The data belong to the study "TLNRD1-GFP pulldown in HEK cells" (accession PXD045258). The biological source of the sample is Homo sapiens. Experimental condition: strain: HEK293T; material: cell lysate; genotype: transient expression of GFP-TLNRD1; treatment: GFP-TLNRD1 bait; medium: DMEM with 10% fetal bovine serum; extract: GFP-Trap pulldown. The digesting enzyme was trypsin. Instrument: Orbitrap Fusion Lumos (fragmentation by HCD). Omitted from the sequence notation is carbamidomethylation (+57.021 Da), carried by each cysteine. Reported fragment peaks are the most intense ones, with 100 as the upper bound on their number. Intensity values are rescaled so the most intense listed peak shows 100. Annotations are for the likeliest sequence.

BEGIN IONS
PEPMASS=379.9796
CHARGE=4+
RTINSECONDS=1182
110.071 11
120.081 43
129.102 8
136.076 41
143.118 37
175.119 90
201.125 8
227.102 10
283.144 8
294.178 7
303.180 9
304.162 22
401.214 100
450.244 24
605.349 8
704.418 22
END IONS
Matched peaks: y1 +R = 175.119, y2 +E = 304.162, y3 +P = 401.214, b5 = 605.349, b5^2 = 303.180, b6 +V = 704.418, b5-H2O^2 = 294.178, int TV = 201.125, int PE = 227.102, Imm-H = 110.071
Match: RPLHTVVLSLPER, probability 0.90
Mods: none | Elemental formula: C68H117N21O18 | Precursor mass error: +0.5 ppm | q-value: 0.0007 | Protein: Cerebral cavernous malformations 2 protein (CCM2, Q9BSQ5) | Organism: Homo sapiens | Observed mass: 1515.889 Da | Residues whose order the peaks leave open: R1-T5, V7-L10